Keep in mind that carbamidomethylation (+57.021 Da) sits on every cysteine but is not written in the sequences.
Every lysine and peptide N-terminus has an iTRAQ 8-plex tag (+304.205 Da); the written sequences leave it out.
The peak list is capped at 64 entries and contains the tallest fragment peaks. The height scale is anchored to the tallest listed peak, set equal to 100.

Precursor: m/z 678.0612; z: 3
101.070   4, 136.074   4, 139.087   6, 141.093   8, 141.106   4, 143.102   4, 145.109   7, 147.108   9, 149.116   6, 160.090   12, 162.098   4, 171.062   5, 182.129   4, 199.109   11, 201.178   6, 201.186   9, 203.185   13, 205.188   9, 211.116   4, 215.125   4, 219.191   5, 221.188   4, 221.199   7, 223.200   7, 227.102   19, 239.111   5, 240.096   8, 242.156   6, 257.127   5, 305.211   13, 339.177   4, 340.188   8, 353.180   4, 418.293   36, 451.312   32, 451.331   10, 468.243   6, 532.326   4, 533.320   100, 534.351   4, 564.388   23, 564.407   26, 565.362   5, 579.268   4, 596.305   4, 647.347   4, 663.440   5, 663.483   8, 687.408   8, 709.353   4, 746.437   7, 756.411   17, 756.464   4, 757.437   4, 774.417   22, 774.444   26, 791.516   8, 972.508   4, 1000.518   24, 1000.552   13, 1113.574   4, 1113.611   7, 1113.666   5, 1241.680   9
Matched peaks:
101.070 imm. Q
199.109 PE-CO internal
227.102 PE internal
305.211 intact tag
418.293 b1
451.312 y1
468.243 PELQ internal
533.320 b2
564.407 y2
663.483 y3
687.408 b4
756.411 b5-H2O
774.417 b5
791.516 y4
1000.518 b7
1113.611 b8
1241.680 b9
Interpretation: LDPGSPELQQVLK, probability 99%
Elemental formula: C77[13C]14H154N22[15N]2O27
Calculated monoisotopic mass: 2031.1826 Da
Mass error: -10.2 ppm
Matched intensity: 53%
Bond coverage: 10 of 12
Protein's organism: Mus musculus
Order not fixed by the main ion series: P3-G4, P6-E7

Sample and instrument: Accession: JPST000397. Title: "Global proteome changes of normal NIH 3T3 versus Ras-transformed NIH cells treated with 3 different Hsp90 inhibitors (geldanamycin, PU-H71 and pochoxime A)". Origin (species): Mus musculus. Experimental condition: material: cultured fibroblast cells; time: 24 h treatment; medium: DMEM with 10% fetal bovine serum; mixed in run: normal NIH-3T3 and Ras-transformed NIH-3T3 cells treated with vehicle (DMSO), geldanamycin, PU-H71 or pochoxime A. Enzyme: trypsin. The mass spectrometer was TripleTOF 5600.